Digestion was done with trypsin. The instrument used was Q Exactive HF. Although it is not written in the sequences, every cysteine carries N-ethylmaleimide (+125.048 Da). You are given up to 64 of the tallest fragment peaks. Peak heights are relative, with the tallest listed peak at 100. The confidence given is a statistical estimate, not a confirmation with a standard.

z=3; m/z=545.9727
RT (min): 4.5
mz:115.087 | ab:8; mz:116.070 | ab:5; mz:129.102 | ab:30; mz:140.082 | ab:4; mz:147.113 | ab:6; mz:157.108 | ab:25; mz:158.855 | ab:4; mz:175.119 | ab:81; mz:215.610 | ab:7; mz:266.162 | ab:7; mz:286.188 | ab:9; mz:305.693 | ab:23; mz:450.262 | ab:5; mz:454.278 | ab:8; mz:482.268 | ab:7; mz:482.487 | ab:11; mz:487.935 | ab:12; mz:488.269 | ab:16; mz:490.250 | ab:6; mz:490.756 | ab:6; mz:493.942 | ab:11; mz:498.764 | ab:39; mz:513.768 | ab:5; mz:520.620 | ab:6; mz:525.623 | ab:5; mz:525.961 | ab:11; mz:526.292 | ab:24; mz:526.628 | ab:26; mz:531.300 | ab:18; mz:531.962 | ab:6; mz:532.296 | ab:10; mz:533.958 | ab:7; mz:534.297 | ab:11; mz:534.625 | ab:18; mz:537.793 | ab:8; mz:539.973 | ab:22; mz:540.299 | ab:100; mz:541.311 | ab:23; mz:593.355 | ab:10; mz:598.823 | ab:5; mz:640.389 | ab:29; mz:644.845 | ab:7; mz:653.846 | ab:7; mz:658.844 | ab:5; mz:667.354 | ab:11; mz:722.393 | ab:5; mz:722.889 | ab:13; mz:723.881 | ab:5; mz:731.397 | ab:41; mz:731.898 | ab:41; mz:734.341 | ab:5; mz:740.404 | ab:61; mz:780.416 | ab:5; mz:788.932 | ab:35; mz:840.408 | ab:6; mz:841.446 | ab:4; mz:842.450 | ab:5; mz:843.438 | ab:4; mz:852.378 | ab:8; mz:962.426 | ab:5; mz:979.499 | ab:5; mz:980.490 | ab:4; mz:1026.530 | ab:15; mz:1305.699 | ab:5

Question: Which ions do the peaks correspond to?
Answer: 175.119: y1 | 541.311: y4 | 640.389: y5 | 842.450: y7 | 1026.530: y9 | 513.768: y9++ | 740.404: y13++ | 493.942: y13+++ | 454.278: b4 | 305.693: b5++ | 498.764: b9++ | 598.823: b11++ | 667.354: b12++ | 731.397: b13++ | 157.108: y1-H2O | 286.188: y2-NH3 | 731.898: y13-NH3++ | 593.355: b5-NH3 | 979.499: b9-NH3 | 490.250: b9-NH3++ | 658.844: b12-NH3++ | 722.393: b13-H2O++ | 722.889: b13-NH3++ | 539.973: p-H2O+++ | 540.299: p-NH3+++ | 266.162: int HK | 490.756: b9-NH3++ iso1

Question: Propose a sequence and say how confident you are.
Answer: RPTVRPSSDVTHKR 99%